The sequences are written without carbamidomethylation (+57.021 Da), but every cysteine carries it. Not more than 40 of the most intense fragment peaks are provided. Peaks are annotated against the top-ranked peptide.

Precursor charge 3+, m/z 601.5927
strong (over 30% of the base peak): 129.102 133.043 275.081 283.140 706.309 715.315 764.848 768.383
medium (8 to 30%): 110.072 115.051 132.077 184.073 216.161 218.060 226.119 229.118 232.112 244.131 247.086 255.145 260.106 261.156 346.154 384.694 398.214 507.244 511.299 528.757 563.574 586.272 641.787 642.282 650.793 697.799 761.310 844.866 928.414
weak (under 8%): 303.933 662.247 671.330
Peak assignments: 110.072 [imm(H)], 115.051 [b2], 129.102 [y1-H2O], 133.043 [imm(C(cam))], 218.060 [GC internal], 229.118 [VE internal], 232.112 [CV-CO internal], 244.131 [y2-NH3], 247.086 [a3], 260.106 [CV internal], 261.156 [y2], 275.081 [b3], 384.694 [y6++], 398.214 [y3], 511.299 [y4], 528.757 [y8++], 586.272 [y9++], 641.787 [y10-H2O++], 642.282 [y10-NH3++], 650.793 [y10++], 671.330 [y5], 706.309 [y11-H2O++], 715.315 [y11++], 764.848 [y12++], 768.383 [y6], 844.866 [y13++], 928.414 [y7]
Best hit: GGCVEEDKCPCIHNK
Reliability: 0.99
Other candidates: n/a
Modified residues: only the fixed ones; Chemical formula: C71H115N23O26S3; Precursor error: +0.9 ppm; Backbone bonds with an ion: 12 of 14; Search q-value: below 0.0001; Organism: Mus musculus; Order taken from the database: N14-K15

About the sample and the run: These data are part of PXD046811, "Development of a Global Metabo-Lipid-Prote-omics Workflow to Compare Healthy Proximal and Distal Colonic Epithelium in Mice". Derived from Mus musculus. Conditions of this sample: genotype: wild type; health: healthy. Peptides were produced with trypsin as the protease. Mass spectrometer Q Exactive HF-X, fragmentation HCD.